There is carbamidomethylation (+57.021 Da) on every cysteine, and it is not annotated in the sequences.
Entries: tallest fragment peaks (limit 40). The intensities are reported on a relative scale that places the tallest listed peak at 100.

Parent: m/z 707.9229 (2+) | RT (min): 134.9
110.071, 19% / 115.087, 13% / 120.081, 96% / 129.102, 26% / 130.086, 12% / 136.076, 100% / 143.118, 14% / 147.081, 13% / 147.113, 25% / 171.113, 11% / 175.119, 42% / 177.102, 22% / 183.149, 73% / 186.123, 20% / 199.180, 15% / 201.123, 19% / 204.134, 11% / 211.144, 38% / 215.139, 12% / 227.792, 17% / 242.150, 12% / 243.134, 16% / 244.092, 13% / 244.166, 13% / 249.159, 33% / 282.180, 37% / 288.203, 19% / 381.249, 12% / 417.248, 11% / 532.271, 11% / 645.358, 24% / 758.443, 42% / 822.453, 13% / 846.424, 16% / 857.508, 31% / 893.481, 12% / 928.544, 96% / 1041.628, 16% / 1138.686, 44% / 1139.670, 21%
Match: LYPIAVLIDELR (confidence 99%)
PTMs: none; Calculated monoisotopic mass: 1413.8232 Da; Precursor mass error: +5.7 ppm; Cleavages seen: 10 of 11; Observed mass: 1413.831 Da; Stretches of unproven order: L1-Y2
Interpreted peaks: imm(Y) (136.076); AV-28 internal (143.118); AV internal (171.113); y(1) (175.119); PI-28 internal (183.149); PI internal (211.144); EL-28 internal (215.139); EL internal (243.134); a(2) (249.159); PIA internal (282.180); y(2) (288.203); PIAV internal (381.249); y(3) (417.248); y(4) (532.271); y(5) (645.358); y(6) (758.443); y(7) (857.508); y(8) (928.544); y(9) (1041.628); y(10) (1138.686)

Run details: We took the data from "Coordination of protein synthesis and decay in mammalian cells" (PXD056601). The origin of the sample is Mus musculus. Protein digestion was performed with trypsin. Note that the data were acquired on Orbitrap Exploris 480 with HCD fragmentation.